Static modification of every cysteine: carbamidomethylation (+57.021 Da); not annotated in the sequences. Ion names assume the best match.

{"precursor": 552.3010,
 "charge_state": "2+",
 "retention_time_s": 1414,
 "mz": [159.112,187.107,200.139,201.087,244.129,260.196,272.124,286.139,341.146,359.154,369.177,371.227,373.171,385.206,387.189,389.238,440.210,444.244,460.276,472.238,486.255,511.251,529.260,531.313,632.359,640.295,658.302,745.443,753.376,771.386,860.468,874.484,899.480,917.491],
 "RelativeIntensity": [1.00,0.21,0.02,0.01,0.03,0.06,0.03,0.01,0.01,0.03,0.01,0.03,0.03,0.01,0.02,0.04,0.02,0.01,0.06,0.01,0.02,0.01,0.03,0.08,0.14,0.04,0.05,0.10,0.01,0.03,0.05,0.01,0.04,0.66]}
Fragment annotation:
260.196: y2
389.238: y3
460.276: y4
531.313: y5
632.359: y6
745.443: y7
860.468: y8
917.491: y9
187.107: b2
244.129: b3
359.154: b4
472.238: b5
371.227: y3-H2O
899.480: y9-H2O
341.146: b4-H2O
159.112: a2
444.244: a5
201.087: internal-AE
272.124: internal-VGD
286.139: internal-GDL
373.171: internal-TAAE
385.206: internal-VGDL
387.189: internal-GDLT
Sequences that fit:
#1 SVGDLTAAELK - 99%
Molecular formula: C47H82N12O18; Calculated mass: 1102.5870 Da; Explained intensity: 91%; Bond coverage: 8 of 10; Measured neutral mass: 1102.587 Da; Order taken from the database: S1-V2, L10-K11

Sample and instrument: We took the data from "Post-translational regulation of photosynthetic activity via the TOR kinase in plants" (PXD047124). Species sampled: Nicotiana benthamiana. Protease for the digest: trypsin. Tandem mass spectra were obtained on Q Exactive by means of HCD fragmentation.